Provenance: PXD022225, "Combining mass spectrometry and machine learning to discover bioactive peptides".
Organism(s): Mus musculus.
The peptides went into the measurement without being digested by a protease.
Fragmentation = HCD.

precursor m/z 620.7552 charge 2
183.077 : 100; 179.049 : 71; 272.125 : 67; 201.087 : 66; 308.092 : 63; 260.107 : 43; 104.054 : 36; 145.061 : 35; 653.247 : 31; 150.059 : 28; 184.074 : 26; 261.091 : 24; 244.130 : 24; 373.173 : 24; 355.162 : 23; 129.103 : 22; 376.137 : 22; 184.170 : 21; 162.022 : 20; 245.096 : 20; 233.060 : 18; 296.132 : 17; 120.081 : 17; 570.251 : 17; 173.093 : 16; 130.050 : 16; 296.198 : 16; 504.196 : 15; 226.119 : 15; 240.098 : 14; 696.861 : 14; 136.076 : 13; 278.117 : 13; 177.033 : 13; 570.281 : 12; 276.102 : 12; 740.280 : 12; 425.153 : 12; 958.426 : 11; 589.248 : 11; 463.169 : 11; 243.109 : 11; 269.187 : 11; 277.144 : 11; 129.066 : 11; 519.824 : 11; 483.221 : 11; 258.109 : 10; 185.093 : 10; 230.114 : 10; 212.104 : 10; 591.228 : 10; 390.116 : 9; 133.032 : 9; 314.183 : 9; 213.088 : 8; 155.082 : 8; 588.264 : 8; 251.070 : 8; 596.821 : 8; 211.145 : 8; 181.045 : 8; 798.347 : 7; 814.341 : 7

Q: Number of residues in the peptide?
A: Residues: 11.

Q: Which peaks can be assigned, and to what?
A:
150.059	y1 +M
278.117	y2 +Q
425.153	y3 +M(+15.99)
653.247	y5 +PM
740.280	y6 +S
130.050	b1 +(+42.01)-S
201.087	b2 +A
272.125	b3 +A
373.173	b4 +T
588.264	b6 +QS
260.107	y2-H2O
261.091	y2-NH3
589.248	y5-CH4SO
183.077	b2-H2O
355.162	b4-H2O
483.221	b5-H2O
570.251	b6-H2O
798.347	b8-H2O
173.093	a2
244.130	a3
185.093	internal SP
212.104	internal TQ-H2O
230.114	internal TQ
276.102	internal M(+15.99)Q
376.137	internal PMM(+15.99)
463.169	internal SPMM(+15.99)
504.196	internal PMM(+15.99)Q
104.054	M immonium

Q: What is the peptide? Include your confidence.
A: (+42.01)-SAATQSPMM(+15.99)QM, 85%; else (+42.01)-SAATQSPM(+15.99)MQM, 15%
Too few site-determining ions to place the modification firmly.

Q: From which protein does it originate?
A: BAG family molecular chaperone regulator 3 (Bag3, Q9JLV1), residues 2 to 12.